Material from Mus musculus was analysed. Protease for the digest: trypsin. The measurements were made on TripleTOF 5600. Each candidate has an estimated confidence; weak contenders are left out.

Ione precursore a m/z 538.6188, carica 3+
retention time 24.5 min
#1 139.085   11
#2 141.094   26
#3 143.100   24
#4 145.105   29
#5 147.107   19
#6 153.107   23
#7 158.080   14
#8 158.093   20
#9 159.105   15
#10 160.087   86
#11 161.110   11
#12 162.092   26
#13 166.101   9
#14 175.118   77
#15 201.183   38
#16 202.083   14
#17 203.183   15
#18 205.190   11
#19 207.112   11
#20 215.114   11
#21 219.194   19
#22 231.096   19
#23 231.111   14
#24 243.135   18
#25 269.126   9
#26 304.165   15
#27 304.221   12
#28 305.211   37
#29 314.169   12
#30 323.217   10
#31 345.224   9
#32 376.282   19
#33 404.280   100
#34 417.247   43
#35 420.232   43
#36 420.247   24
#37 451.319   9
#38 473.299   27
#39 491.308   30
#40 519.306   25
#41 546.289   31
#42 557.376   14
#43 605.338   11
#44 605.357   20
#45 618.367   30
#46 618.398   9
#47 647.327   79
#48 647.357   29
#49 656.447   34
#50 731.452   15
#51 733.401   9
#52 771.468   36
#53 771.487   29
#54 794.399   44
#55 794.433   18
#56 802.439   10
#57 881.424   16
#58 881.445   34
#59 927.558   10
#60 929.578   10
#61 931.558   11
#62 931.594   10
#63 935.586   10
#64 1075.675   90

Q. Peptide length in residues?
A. The peptide has 11 residues.

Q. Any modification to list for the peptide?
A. Yes, report an iTRAQ 8-plex tag on the N-terminus.

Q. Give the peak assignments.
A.
158.093 → y1-NH3
175.118 → y1
304.165 → y2
305.211 → intact tag
376.282 → a1
404.280 → b1
417.247 → y3
473.299 → b2-H2O
491.308 → b2
546.289 → y4
605.357 → b3
647.327 → y5
733.401 → b4
794.399 → y6
802.439 → b5-H2O
881.445 → y7

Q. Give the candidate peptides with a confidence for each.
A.
1. [+304.2054]-VSNQSFTEIER (confidence 99%)